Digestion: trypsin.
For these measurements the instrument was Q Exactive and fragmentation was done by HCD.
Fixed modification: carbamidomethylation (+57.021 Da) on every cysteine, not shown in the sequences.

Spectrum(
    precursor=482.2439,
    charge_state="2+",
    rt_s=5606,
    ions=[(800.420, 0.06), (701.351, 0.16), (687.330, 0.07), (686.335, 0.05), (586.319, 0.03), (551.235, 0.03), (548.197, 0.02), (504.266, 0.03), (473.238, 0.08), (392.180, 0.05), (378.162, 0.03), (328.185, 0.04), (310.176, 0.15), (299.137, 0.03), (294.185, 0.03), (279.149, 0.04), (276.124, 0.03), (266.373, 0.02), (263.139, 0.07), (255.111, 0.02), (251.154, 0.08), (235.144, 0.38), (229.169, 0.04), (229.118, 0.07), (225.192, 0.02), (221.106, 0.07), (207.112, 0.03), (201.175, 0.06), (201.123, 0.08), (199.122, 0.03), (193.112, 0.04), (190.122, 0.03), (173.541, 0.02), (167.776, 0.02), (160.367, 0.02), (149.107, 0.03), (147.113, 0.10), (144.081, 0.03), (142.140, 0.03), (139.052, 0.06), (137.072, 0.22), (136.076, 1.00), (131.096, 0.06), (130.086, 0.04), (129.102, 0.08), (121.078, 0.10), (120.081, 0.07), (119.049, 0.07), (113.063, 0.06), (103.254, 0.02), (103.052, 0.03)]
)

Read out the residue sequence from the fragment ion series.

With a charge of 2+, the precursor at m/z 482.2439 amounts to 962.473 Da as a neutral molecule.

The y series goes from the C-terminus, and its starting value is water plus a proton (19.018):
y1 147.113: +128.095 = K
y2 310.176: +163.063 = Y
y3 473.238: +163.062 = Y
y4 586.319: +113.081 = L/I
y5 701.351: +115.032 = D
y6 800.420: +99.069 = V
Subtract the last y ion from the whole peptide (MH+): 163.06 = Y

Series: b; read from: N-terminus; start: a proton (1.007):
b2 263.139: +262.132 = a gap, perhaps V + Y
b3 378.162: +115.023 = D

The assignment is YVDIYYK, and calculation gives its mass as 962.475 Da. The ladders do not distinguish L from I.

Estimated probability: 99%
Explained peaks: y1 = 147.113, y2 = 310.176, y3 = 473.238, y4 = 586.319, y5 = 701.351, y6 = 800.420, b2 = 263.139, b3 = 378.162, y1-H2O = 129.102, y1-NH3 = 130.086, a2 = 235.144, internal-DI-CO = 201.123, internal-DI = 229.118, internal-VDI = 328.185, internal-DIY = 392.180, imm Y = 136.076